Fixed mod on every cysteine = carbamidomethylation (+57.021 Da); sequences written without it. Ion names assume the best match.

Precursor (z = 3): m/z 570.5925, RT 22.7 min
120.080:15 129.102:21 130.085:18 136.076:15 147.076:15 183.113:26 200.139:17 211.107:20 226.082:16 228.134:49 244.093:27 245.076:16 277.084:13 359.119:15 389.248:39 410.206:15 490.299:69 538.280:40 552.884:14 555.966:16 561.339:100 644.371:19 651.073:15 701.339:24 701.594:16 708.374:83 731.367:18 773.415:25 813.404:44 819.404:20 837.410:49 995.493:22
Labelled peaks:
561.339	y4
708.374	y5
490.299	y3
228.134	b2
837.410	y6
389.248	y2
244.093	NE internal
773.415	y6-64
995.493	y8
129.102	y1-18
211.107	b2-17
819.404	y6-18
644.371	y5-64
130.085	y1-17
200.139	a2
226.082	NE-18 internal
245.076	ED internal
359.119	NED internal
410.206	y6-18(2+)
277.084	EM(ox) internal
Suggested sequence: LNEDENSAEM(ox)ATK(gg)K
Chance of being right: 0.99
Also possible: none in contention
Mods: oxidation on M10 and a diglycine remnant of ubiquitin on K13; Elemental formula: C67H112N20O30S; Theoretical neutral mass: 1708.7574 Da; Mass error: -1.0 ppm; Matched intensity: 72%; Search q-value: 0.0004; Precursor neutral mass: 1708.756 Da

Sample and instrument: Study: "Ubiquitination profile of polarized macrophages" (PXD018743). In terms of species, the sample is from Mus musculus. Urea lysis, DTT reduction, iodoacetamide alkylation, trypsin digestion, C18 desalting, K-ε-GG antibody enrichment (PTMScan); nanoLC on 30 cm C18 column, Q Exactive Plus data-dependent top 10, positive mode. Recorded for this sample: material: macrophages; treatment: lipopolysaccharide; extract: K-ε-GG ubiquitin remnant peptide enrichment. Cleavage enzyme: trypsin. Fragmentation used: HCD.